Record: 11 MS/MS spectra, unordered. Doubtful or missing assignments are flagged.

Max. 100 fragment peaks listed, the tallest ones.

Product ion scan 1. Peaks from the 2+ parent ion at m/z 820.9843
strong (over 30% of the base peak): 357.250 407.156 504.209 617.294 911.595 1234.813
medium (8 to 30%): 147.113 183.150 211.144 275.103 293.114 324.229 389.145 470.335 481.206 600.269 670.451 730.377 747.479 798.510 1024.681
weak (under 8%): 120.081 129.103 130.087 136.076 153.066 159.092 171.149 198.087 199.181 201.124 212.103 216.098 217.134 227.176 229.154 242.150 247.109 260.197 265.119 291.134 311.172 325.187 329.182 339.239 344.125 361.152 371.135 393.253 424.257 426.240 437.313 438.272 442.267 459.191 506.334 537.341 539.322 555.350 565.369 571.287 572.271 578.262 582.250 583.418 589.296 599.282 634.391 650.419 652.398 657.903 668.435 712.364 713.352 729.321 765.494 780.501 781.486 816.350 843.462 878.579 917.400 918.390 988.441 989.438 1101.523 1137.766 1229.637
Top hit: (+27.99)-YTNPLLIQSIIPLK (90%)
Precursor mass error: -0.5 ppm; Species: Sordaria macrospora; Neutral mass: 1639.954 Da
Annotated peaks: y1-18 (129.103); y1-17 (130.087); Y immonium (136.076); y1 (147.113); PL-28 internal (183.150); TN-18 internal (198.087); LL-28 internal (199.181); SI internal (201.124); PL internal (211.144); NP internal (212.103); TN internal (216.098); LL internal (227.176); IQ internal (242.150); y2 (260.197); a2 (265.119); b2-18 (275.103); b2 (293.114); IQS-18 internal (311.172); PLL internal (324.229); NPL internal (325.187); IQS internal (329.182); y3-18 (339.239); y3 (357.250); b3-18 (389.145); b3 (407.156); PLLI internal (437.313); NPLL internal (438.272); LIQS internal (442.267); y4 (470.335); b4 (504.209); PLLIQ internal (565.369); y5 (583.418); a5 (589.296); b5-18 (599.282); b5-17 (600.269); b5 (617.294); y6 (670.451); b6-18 (712.364); b6-17 (713.352); b6 (730.377); y7-18 (780.501); y7-17 (781.486); y7 (798.510); b7 (843.462); y8 (911.595); y9 (1024.681); y10 (1137.766); y11 (1234.813)

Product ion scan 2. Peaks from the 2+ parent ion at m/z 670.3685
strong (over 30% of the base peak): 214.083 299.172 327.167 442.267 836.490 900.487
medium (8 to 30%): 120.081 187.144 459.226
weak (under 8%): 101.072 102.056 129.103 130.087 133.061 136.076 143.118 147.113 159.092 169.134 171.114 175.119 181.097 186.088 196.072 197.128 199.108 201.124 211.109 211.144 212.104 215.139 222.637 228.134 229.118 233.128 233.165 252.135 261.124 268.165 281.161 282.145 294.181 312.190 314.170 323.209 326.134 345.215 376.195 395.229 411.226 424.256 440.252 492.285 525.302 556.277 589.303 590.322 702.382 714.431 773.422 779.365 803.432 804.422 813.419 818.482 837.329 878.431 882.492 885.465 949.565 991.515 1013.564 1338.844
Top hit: (+27.99)-ANLIPTLM(+15.99)PPTK (90%)
Precursor mass error: +0.5 ppm; Species: Sordaria macrospora; Neutral mass: 1338.722 Da
Annotated peaks: y1-18 (129.103); y1-17 (130.087); y1 (147.113); PT-28 internal (171.114); PT-18 internal (181.097); a2 (186.088); TL-28 internal (187.144); b2-18 (196.072); TL-18 internal (197.128); PT internal (199.108); IP internal (211.144); b2 (214.083); TL internal (215.139); NL internal (228.134); IPT-18 internal (294.181); a3 (299.172); IPT internal (312.190); b3 (327.167); y3 (345.215); y4-18 (424.256); b4 (440.252); y4 (442.267); PTLM(+15.99) internal (459.226); y5-64 (525.302); PTLM(+15.99)P internal (556.277); y5 (589.303); y6 (702.382); y7 (803.432); y8-64 (836.490); y8 (900.487); y9 (1013.564)

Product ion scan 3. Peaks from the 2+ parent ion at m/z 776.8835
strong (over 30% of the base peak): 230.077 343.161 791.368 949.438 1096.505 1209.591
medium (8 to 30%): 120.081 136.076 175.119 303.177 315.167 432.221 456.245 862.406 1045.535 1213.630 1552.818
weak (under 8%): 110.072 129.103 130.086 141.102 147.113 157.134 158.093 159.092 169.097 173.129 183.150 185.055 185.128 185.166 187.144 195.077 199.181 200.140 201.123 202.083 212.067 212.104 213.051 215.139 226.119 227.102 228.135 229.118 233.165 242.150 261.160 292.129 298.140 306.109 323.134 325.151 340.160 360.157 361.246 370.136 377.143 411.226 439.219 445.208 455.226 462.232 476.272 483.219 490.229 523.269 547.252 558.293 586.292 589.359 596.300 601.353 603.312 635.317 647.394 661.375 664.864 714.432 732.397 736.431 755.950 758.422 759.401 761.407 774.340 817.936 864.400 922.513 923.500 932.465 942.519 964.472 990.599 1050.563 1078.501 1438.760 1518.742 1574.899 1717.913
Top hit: DNILFSAPFDEQR as its M+1 isotope (99%)
Species: Sordaria macrospora; Neutral mass: 1551.752 Da (M+1 peak)
Annotated peaks: F immonium (120.081); AP-28 internal (141.102); y1-17 (158.093); AP internal (169.097); y1 (175.119); NI-28 internal (200.140); a2 (202.083); b2-18 (212.067); b2-17 (213.051); NI internal (228.135); b2 (230.077); LF-28 internal (233.165); LF internal (261.160); y2 (303.177); a3 (315.167); b3-18 (325.151); b3 (343.161); PFD internal (360.157); y3 (432.221); b4-17 (439.219); b4 (456.245); y4 (547.252); b5-17 (586.292); b5 (603.312); y6-17 (774.340); y6 (791.368); y7 (862.406); y8 (949.438); y9-18 (1078.501); y9 (1096.505); y10 (1209.591)

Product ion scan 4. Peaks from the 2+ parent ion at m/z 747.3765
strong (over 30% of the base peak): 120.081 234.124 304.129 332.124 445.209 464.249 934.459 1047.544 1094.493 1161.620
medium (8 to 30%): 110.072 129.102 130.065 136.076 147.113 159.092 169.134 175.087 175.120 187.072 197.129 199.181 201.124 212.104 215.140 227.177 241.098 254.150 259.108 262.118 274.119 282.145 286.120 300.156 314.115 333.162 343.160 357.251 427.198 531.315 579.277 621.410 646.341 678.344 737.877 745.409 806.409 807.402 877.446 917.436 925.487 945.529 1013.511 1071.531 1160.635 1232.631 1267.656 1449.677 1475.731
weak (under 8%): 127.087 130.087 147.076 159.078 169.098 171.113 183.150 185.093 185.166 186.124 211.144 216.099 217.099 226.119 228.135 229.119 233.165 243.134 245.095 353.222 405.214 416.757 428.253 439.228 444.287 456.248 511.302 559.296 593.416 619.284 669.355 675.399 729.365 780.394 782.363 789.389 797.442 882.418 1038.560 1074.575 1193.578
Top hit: NFASESLVDSSPLK (99%)
Precursor mass error: -1.7 ppm; Species: Sordaria macrospora; Neutral mass: 1492.738 Da
Annotated peaks: F immonium (120.081); y1-18 (129.102); y1-17 (130.087); y1 (147.113); a2 (234.124); b2-17 (245.095); b2 (262.118); b3 (333.162); y3 (357.251); y4 (444.287); y5 (531.315); y6 (646.341); y7 (745.409); y9 (945.529); y10 (1074.575); y11 (1161.620); y12 (1232.631)

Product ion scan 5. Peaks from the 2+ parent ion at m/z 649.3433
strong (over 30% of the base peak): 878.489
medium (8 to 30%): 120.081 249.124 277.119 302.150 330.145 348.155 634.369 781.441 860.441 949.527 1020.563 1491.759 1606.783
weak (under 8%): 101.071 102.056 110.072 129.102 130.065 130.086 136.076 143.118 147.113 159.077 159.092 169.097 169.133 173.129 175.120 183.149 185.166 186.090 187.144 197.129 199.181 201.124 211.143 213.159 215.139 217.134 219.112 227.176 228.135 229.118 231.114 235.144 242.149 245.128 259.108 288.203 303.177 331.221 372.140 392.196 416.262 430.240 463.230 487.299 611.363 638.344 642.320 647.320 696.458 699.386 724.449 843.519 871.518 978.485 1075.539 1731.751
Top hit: EFAAPFFAQLR as its M+1 isotope (99%)
Species: Sordaria macrospora; Neutral mass: 1296.672 Da (M+1 peak)
Annotated peaks: Q immonium (101.071); a1 (102.056); F immonium (120.081); AP internal (169.097); y1 (175.120); PF-28 internal (217.134); FA internal (219.112); QL internal (242.149); PF internal (245.128); a2 (249.124); b2-18 (259.108); b2 (277.119); y2 (288.203); b3-18 (330.145); b3 (348.155); PFF internal (392.196); y3 (416.262); y4 (487.299); y5 (634.369); y6 (781.441); y7 (878.489); y8 (949.527); y9 (1020.563)

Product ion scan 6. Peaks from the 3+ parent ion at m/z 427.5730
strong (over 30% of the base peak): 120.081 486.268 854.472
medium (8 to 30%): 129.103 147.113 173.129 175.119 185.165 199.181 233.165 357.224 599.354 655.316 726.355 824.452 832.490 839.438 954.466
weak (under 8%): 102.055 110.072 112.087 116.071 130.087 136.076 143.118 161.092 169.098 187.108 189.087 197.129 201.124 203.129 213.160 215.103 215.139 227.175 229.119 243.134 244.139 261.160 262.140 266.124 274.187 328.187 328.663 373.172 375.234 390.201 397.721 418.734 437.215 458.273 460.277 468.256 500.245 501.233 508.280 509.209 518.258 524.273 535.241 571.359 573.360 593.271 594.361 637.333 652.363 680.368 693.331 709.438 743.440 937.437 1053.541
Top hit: ILVDLAHQQDK as its M+1 isotope (99%)
Species: Sordaria macrospora; Neutral mass: 1279.697 Da (M+1 peak)
Annotated peaks: H immonium (110.072); y1-18 (129.103); y1-17 (130.087); y1 (147.113); a2 (199.181); b2 (227.175); y2 (262.140); LVD internal (328.187); y3-17 (373.172); y3 (390.201); DLAH internal (437.215); y4-18 (500.245); y4-17 (501.233); HQQD internal (509.209); y4 (518.258); y5 (655.316); y6 (726.355); y7 (839.438); y8-17 (937.437); y8 (954.466); y9 (1053.541)

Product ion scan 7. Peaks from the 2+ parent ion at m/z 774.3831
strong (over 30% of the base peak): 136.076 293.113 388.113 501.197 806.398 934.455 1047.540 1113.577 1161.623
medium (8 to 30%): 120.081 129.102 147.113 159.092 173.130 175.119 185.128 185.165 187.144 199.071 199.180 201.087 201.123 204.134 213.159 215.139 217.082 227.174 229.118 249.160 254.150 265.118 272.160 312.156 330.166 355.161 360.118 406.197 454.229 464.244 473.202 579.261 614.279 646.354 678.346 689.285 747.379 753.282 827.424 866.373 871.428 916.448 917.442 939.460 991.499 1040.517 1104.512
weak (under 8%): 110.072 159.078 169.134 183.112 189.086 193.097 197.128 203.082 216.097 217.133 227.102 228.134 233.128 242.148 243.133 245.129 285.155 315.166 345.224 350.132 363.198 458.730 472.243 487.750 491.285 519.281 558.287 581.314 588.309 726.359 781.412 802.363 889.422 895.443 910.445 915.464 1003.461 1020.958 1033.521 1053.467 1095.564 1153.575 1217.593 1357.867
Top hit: DTLLTNYM(+15.99)FSGLR as its M+1 isotope (90%)
Species: Sordaria macrospora; Neutral mass: 1546.752 Da (M+1 peak)
Annotated peaks: F immonium (120.081); Y immonium (136.076); y1 (175.119); a2 (189.086); b2-18 (199.071); b2 (217.082); b3-18 (312.156); b3 (330.166); y3 (345.224); y6 (726.359); y7 (889.422); y8-64 (939.460); y8 (1003.461); y9-64 (1040.517); y9 (1104.512); y10 (1217.593)

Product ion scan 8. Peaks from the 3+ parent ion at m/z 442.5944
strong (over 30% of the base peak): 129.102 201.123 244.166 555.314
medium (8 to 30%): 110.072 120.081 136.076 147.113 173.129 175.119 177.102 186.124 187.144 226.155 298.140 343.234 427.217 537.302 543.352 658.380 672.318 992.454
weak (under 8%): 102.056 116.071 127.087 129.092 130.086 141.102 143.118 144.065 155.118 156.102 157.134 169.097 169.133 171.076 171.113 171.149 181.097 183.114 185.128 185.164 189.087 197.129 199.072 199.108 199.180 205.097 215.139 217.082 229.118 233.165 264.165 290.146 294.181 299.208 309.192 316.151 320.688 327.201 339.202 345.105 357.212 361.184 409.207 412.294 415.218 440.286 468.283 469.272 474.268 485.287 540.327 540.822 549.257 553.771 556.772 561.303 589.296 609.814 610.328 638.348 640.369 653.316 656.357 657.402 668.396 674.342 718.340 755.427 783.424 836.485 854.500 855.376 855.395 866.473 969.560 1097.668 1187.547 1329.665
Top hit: DIKPTLDTVVPK (99%)
Precursor mass error: +0.9 ppm; Species: Sordaria macrospora; Neutral mass: 1324.761 Da
Annotated peaks: y1-18 (129.102); y1-17 (130.086); y1 (147.113); VP-28 internal (169.133); PT-28 internal (171.113); PT-18 internal (181.097); TL-28 internal (187.144); DT-28 internal (189.087); VP internal (197.129); DT-18 internal (199.072); PT internal (199.108); a2 (201.123); TL internal (215.139); DT internal (217.082); y2-18 (226.155); b2 (229.118); y2 (244.166); DTV-18 internal (298.140); KPT-18 internal (309.192); DTV internal (316.151); y6-18^2 (320.688); KPT internal (327.201); b3-18 (339.202); y3 (343.234); b3 (357.212); DTVV internal (415.218); PTLD internal (427.217); IKPT internal (440.286); y9^2 (485.287); b5-18 (537.302); y10-18^2 (540.327); y10-17^2 (540.822); y5 (543.352); b5 (555.314); y6-18 (640.369); y6 (658.380); b6 (668.396); a7 (755.427); b7 (783.424); y8-18 (854.500); b8-18 (866.473); y9 (969.560); y10 (1097.668)

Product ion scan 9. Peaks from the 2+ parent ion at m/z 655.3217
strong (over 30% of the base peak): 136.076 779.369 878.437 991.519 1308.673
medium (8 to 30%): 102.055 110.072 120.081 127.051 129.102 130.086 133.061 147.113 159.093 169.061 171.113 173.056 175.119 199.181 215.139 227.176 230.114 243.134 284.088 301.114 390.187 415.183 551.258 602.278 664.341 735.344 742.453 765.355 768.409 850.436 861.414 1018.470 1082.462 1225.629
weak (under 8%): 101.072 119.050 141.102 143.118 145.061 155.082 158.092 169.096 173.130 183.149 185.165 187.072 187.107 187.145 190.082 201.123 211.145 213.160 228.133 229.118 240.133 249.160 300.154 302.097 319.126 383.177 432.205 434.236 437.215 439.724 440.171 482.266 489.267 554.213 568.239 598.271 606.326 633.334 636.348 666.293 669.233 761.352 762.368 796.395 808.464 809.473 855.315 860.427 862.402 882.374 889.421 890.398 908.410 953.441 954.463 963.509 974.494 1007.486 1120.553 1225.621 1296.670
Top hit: ILEAM(+15.99)WDTASR as its M+1 isotope (40%); another sequence or form (60%)
Neutral mass: 1308.629 Da (M+1 peak)
Annotated peaks: E immonium (102.055); y1-17 (158.092); W immonium (159.093); y1 (175.119); a2 (199.181); b2 (227.176); y4 (434.236); y10^2 (598.271); y6 (735.344); y7 (882.374); y8-64 (889.421); y9 (1082.462)

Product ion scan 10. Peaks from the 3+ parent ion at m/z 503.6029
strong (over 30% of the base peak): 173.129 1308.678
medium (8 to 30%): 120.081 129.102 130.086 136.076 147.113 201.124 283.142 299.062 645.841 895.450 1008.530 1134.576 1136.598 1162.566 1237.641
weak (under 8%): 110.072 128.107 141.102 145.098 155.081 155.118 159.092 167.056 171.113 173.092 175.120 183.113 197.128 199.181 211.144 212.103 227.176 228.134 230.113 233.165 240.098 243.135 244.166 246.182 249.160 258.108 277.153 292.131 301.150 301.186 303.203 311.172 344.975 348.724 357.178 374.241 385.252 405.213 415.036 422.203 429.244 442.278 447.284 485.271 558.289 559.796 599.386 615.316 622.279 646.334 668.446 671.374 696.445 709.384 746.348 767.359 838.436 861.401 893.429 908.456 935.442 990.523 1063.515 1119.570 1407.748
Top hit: TVATQLGEALEAGVK plus a sodium ion in place of a proton (+21.982 Da), site not determined (90%)
Species: Sordaria macrospora; Neutral mass: 1507.787 Da
Annotated peaks: y1-18 (129.102); y1-17 (130.086); AT-28 internal (145.098); y1 (147.113); AT-18 internal (155.081); VA internal (171.113); AT internal (173.092); a2 (173.129); b2-18 (183.113); b2 (201.124); TQ-18 internal (212.103); AGV internal (228.134); TQ internal (230.113); EAG-18 internal (240.098); LE internal (243.135); a3 (244.166); y2 (246.182); EAG internal (258.108); ATQ-18 internal (283.142); ATQ internal (301.150); y3 (303.203); EAGV internal (357.178); y4 (374.241); y5-18 (485.271); y11-18^2 (559.796); y13-18^2 (645.841); y13-17^2 (646.334); b7 (671.374); y8 (838.436); b9 (893.429); y9 (895.450); y10-18 (990.523); y10 (1008.530); y11-17 (1119.570); y11 (1136.598); y12 (1237.641); y13 (1308.678); y14 (1407.748)

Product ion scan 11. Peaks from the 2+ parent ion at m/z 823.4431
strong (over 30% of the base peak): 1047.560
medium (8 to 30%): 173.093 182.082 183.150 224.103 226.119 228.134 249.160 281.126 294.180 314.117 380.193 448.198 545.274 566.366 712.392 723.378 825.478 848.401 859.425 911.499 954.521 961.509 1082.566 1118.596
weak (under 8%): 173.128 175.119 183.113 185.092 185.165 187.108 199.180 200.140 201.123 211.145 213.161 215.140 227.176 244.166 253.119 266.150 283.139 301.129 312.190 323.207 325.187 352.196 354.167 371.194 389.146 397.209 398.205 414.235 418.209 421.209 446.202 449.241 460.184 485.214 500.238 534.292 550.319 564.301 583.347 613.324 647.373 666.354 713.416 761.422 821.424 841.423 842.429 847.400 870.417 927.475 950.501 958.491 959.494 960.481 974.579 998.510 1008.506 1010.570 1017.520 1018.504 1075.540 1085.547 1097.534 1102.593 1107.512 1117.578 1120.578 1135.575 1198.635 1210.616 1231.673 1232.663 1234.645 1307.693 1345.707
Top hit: VLLGEAEIEQPITAY (90%)
Precursor mass error: +6.4 ppm; Species: Sordaria macrospora; Neutral mass: 1644.872 Da
Annotated peaks: y1 (182.082); a2 (185.165); b2 (213.161); y2 (253.119); y3 (354.167); y4-18 (449.241); y5 (564.301); b6 (583.347); b7 (712.392); b8 (825.478); b9 (954.521); b10 (1082.566)

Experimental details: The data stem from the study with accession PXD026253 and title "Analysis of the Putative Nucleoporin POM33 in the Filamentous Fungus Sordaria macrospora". The biological material was derived from Sordaria macrospora. Mycelium grown 3 d in liquid BMM; anti-TagRFP-T immunoprecipitation on Protein G Dynabeads; SDS-PAGE, lanes cut into 4 pieces, tryptic in-gel digestion, C18 StageTips; nanoLC C18 94 min gradient, Q Exactive HF, top10 HCD DDA; MaxQuant LFQ. Digestion protease: trypsin. These spectra were measured on Q Exactive HF. Fragments with a clear isotope pattern were recalculated as singly charged ions.